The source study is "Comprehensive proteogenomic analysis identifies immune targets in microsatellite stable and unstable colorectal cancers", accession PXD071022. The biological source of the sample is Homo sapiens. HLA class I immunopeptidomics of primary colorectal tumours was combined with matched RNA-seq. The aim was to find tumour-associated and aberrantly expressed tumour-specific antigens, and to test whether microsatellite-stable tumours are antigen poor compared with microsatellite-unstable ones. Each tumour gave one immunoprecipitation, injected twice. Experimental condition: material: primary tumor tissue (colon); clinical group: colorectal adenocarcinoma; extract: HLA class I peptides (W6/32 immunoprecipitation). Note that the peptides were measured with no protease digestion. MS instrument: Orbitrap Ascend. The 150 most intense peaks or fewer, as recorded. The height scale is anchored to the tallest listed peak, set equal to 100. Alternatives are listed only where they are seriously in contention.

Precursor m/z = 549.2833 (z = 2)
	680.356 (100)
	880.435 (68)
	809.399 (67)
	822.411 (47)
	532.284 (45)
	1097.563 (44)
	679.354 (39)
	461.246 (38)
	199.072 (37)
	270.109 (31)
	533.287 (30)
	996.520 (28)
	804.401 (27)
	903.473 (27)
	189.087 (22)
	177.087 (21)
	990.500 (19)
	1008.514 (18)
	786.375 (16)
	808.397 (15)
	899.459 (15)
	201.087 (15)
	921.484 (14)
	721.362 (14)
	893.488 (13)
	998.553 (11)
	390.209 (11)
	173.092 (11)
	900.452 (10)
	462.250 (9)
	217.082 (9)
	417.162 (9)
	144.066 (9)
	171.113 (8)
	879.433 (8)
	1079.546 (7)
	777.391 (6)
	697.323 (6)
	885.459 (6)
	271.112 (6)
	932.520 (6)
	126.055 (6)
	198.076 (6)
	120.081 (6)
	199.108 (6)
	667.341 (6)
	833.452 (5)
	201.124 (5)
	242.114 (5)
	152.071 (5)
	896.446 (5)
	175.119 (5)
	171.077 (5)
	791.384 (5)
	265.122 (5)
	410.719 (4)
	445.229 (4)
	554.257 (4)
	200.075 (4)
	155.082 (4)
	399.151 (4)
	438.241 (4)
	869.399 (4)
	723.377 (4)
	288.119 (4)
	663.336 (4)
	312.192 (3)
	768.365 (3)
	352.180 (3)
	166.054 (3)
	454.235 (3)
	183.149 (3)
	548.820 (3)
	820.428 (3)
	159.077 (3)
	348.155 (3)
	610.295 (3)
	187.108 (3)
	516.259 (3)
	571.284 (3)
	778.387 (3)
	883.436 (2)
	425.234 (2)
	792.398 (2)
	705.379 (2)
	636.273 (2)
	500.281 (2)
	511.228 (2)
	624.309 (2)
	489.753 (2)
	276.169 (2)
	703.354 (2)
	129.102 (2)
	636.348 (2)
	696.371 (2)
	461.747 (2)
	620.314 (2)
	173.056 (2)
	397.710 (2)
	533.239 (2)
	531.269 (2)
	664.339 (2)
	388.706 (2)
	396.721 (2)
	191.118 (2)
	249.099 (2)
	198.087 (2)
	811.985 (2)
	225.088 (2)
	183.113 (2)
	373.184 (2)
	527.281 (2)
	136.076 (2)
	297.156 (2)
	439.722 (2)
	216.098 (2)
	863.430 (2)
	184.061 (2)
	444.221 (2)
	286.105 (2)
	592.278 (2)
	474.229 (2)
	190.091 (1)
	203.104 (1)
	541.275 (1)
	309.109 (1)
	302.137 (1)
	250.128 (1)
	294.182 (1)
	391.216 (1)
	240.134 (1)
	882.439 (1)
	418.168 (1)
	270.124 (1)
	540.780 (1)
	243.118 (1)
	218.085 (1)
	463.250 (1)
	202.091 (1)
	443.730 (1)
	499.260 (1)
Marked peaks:
822.411 → b8
1097.563 → precursor
461.246 → b9^2+
996.520 → y10
804.401 → b8-H2O
903.473 → b9-H2O
177.087 → y2
990.500 → b10-H2O
1008.514 → b10
786.375 → y8
899.459 → y9
921.484 → b9
721.362 → b7
893.488 → a9
171.113 → a2
199.108 → b2
312.192 → b3
768.365 → y8-H2O
352.180 → b7-H2O^2+
159.077 → y2-H2O
571.284 → y6
489.753 → y10-H2O^2+
703.354 → b7-H2O
461.747 → b9^2+ isotope
620.314 → internal-PLSQHG
527.281 → b5
294.182 → b3-H2O
882.439 → y9-NH3
Peptide: TPLSQHGTVSA
Confidence: near certain
Modifications: none; Molecular formula: C46H76N14O17; Precursor error: +0.7 ppm; Explained intensity: 32%; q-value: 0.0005; Protein match: TOX high mobility group box family member 3 (TOX3, O15405); Location: 360-370; Organism: Homo sapiens; Observed mass: 1096.552 Da; Stretches of unproven order: S4-Q5, H6-G7
Further peaks fit a co-eluting peptide: DTAEFAANTR (2+), giving y1 175.119, b2 217.082, y2 276.169, b3 288.119, y3 390.209, b4 417.162, y5 532.284, y6 679.354, y7 808.397, y8 879.433